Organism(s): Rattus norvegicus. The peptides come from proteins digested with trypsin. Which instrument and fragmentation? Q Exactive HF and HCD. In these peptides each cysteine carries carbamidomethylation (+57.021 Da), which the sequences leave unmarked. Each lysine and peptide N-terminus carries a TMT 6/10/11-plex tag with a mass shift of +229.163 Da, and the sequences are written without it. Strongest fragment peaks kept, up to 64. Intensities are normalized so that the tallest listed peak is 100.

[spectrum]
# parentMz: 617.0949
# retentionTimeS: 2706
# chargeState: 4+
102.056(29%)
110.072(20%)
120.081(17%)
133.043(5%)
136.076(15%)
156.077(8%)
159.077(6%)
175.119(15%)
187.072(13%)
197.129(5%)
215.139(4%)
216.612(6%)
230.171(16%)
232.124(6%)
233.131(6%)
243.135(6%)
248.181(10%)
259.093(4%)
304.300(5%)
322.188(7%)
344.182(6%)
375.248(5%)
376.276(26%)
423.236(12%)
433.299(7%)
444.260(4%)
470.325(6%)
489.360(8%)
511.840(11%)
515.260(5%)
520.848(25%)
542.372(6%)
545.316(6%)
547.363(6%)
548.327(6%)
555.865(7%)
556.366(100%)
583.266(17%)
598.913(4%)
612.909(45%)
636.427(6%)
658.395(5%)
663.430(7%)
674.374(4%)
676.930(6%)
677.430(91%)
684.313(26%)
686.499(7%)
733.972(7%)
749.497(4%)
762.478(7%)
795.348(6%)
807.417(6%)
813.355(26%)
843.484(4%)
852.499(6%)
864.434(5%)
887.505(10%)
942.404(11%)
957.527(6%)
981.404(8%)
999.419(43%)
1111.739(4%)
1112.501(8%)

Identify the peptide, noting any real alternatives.
  KVPGVTAIELGEETCTFR, probability 99%

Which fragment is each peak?
102.056 = Imm-E, 120.081 = Imm-F, 133.043 = Imm-C(cam), 159.077 = int. GE-CO, 175.119 = y1, 187.072 = int. GE, 197.129 = int. VP, 215.139 = int. IE-CO, 230.171 = cleaved tag, 243.135 = int. IE, 259.093 = int. EE, 322.188 = y2, 423.236 = y3, 470.325 = b5++, 511.840 = b6-H2O++, 520.848 = b6++, 547.363 = b7-H2O++, 556.366 = b7++, 583.266 = y4, 612.909 = b8++, 677.430 = b9++, 684.313 = y5, 686.499 = b2, 733.972 = b10++, 762.478 = b11++, 795.348 = y6-H2O, 813.355 = y6, 942.404 = y7, 981.404 = y8-H2O, 999.419 = y8, 1112.501 = y9

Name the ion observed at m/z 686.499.
Ion b2 is the peak at m/z 686.499: the first 2 residues (KV), charge 1+.

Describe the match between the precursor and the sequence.
Calc. m/z 617.0923, error +4.2 ppm.

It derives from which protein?
FMR1 autosomal homolog 2 (Fxr2, A0A8J8YNR6), residues 330 to 347; it is shared, with other genes numbering 1.